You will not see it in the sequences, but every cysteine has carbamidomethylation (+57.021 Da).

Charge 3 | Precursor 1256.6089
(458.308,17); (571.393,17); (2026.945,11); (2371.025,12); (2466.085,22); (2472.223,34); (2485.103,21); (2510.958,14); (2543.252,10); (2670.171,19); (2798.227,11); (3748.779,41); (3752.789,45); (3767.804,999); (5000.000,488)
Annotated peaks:
458.308	y4
571.393	y5
2371.025	b21
2466.085	b22-H2O
2472.223	y22
2543.252	y23
2670.171	b24
2798.227	b25
3767.804	p
Match: SGDYFYHLIEAPDGTLNCDTTLGEQNWVLGLLR
Estimated confidence: 0.60
Measured neutral mass: 3766.805 Da

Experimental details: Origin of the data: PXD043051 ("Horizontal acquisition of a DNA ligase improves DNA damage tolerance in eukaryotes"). Taxonomy: Adineta vaga. Sample conditions: material: whole animal soluble protein extract. Protease for the digest: trypsin. The measurements were made on timsTOF Pro.